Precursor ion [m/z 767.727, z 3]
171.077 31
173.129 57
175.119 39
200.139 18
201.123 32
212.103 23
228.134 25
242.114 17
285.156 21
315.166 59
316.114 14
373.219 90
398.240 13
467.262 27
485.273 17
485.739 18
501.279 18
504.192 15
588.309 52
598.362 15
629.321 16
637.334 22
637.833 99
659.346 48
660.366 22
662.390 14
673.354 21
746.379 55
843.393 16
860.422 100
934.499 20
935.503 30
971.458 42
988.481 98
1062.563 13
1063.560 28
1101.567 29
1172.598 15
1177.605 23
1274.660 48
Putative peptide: SINLGIVSTDEAIQNSASQPTR, probability 99%
Monoisotopic mass: 2300.1608 Da
Backbone bonds with an ion: 13 of 21
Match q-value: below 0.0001
From protein: Uncharacterized protein (FRAAL4357, Q0RHM7)
Protein positions: 133-154
Species: Frankia alni
Observed mass: 2300.159 Da
Residues the ladder does not order: S1-I2, L4-G5, I6-E11, P20-T21
Peaks accounted for: a2 at 173.13, y1 at 175.12, internal IN-CO at 200.14, b2 at 201.12, internal IN at 228.13, internal NLG at 285.16, b3 at 315.17, internal DEA at 316.11, y3 at 373.22, internal INLG at 398.24, b5-H2O at 467.26, b5 at 485.27, y9-H2O(2+) at 485.74, y4 at 501.28, y5 at 588.31, y6 at 659.35, y7 at 746.38, y8-NH3 at 843.39, y8 at 860.42, y9-NH3 at 971.46, y9 at 988.48, y10 at 1101.57, y11 at 1172.60

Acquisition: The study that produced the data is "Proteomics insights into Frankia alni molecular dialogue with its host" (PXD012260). The origin of the sample is Frankia alni ACN14a. Proteins were digested with trypsin. Spectra were acquired on Q Exactive.